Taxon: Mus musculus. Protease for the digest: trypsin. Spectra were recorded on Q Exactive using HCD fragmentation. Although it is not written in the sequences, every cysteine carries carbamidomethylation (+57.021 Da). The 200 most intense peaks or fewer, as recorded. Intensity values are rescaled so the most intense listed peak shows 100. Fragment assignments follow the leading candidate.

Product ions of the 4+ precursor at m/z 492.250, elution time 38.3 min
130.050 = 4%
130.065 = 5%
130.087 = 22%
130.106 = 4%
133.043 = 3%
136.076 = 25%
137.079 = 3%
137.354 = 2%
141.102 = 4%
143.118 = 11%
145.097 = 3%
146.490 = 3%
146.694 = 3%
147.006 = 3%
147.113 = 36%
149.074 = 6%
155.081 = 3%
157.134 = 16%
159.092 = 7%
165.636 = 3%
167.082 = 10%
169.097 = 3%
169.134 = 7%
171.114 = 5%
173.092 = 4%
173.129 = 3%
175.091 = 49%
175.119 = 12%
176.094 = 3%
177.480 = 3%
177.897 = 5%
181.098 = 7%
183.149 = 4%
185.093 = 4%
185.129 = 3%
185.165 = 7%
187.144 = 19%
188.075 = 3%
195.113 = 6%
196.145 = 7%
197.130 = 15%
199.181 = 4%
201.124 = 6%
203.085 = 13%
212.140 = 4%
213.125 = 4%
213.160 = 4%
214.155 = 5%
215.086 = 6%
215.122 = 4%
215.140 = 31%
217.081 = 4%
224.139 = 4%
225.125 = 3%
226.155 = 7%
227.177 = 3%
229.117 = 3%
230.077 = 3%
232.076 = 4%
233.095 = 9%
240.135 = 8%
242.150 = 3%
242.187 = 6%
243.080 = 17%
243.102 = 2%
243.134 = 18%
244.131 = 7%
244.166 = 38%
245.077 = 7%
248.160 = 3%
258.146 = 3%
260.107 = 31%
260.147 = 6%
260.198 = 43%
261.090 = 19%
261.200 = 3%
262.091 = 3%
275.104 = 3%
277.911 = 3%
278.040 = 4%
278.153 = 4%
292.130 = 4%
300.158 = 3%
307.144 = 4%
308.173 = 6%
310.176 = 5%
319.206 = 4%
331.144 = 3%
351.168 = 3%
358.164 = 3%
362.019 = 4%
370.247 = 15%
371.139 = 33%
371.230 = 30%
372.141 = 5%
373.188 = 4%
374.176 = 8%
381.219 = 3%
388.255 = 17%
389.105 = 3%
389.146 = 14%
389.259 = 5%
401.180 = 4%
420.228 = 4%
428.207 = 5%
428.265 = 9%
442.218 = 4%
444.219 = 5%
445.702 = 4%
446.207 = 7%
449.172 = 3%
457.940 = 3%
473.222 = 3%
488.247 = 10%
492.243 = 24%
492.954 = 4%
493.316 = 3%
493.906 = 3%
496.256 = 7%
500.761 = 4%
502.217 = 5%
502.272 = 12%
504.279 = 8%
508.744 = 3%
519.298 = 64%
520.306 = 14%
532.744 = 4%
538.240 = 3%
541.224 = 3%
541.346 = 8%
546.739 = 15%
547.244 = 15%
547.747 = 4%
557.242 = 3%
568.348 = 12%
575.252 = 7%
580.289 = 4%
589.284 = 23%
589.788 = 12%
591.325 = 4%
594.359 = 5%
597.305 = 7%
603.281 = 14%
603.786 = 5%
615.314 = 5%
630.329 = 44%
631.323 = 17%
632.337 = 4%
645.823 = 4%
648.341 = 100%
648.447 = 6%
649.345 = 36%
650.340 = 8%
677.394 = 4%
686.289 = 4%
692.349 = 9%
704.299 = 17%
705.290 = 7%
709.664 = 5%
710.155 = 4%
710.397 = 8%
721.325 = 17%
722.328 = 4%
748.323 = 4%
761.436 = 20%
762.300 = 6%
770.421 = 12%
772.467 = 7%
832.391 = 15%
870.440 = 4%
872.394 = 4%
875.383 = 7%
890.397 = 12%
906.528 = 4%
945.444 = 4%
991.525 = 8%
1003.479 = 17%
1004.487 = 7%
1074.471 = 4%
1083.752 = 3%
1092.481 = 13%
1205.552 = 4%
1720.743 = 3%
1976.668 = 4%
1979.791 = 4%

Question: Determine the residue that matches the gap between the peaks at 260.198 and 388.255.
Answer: Taking the difference yields 128.057, in agreement with glutamine (Q), residue mass 128.059.

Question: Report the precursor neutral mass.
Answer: 1964.971 Da; that is (m/z − 1.00728) times 4.

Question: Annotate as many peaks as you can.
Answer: 130.087 [y1-NH3]; 147.113 [y1]; 175.091 [a2]; 176.094 [a2+i]; 199.181 [int(IL-CO)]; 203.085 [b2]; 214.155 [int(QL-CO)]; 215.140 [int(EI-CO)]; 217.081 [int(DE-CO)]; 225.125 [int(EI-H2O)]; 227.177 [int(IL)]; 233.095 [int(ME-CO)]; 240.135 [int(EK-H2O)]; 242.150 [int(QL)]; 242.187 [y2-H2O]; 243.080 [int(ME-H2O)]; 243.134 [int(EI)]; 244.131 [int(KD)]; 245.077 [int(DE)]; 258.146 [int(EK)]; 260.107 [int(MQ)]; 260.198 [y2]; 261.090 [int(ME)]; 261.200 [y2+i]; 262.091 [int(ME)+i]; 370.247 [y3-H2O]; 371.230 [y3-NH3]; 374.176 [int(MEI)]; 381.219 [y6(2+)]; 388.255 [y3]; 389.259 [y3+i]; 446.207 [b4]; 502.217 [int(KDEE)]; 502.272 [int(KMEI)]; 519.298 [y4]; 520.306 [y4+i]; 546.739 [b9(2+)]; 547.244 [b9(2+)+i]; 547.747 [b9(2+)+2i]; 557.242 [b5-H2O]; 575.252 [b5]; 603.281 [b10(2+)]; 603.786 [b10(2+)+i]; 630.329 [y5-H2O]; 631.323 [y5-NH3]; 648.341 [y5]; 649.345 [y5+i]; 686.289 [b6-H2O]; 704.299 [b6]; 832.391 [b7]; 1074.471 [b9-H2O]; 1092.481 [b9]; 1205.552 [b10]

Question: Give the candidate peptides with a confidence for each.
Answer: AMKDEEKMEILEMQLK - secure, 99%

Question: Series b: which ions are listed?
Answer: b2, b4, b5, b6, b7, b9 and b10.

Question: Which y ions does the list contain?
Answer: y1, y2, y3, y4, y5 and y6.